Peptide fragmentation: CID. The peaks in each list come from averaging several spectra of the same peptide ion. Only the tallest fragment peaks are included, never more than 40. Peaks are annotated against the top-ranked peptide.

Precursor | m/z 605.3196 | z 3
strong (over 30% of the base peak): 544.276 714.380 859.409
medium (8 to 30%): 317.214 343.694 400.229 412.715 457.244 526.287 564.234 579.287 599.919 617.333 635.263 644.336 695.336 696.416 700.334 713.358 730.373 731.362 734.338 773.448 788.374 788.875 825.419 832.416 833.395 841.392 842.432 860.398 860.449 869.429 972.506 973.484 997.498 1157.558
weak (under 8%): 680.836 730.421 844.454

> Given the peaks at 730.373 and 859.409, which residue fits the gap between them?
Taking the difference yields 129.036, in agreement with glutamate (E), residue mass 129.043.

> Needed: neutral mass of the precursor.
That works out to 1812.937 Da: (m/z − 1.00728) × 3.

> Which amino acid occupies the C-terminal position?
Arginine, written R.

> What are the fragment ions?
400.229  y3 +PQR
457.244  y4 +G
544.276  y5 +S
714.380  y7 +GI
842.432  y8 +Q
730.373  b7
859.409  b8 +E
972.506  b9 +L
1157.558  b11 +QG
526.287  y5-H2O
825.419  y8-NH3
412.715  y8-H2O++
841.392  b8-H2O
860.398  b8 isotope

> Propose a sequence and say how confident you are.
VPLEGFSELQGISGPQR [very high]

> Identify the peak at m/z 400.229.
You are looking at y3 at m/z 400.229, which corresponds to the last 3 residues (PQR), charge 1+.

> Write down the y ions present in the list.
y3, y4, y5, y7 and y8.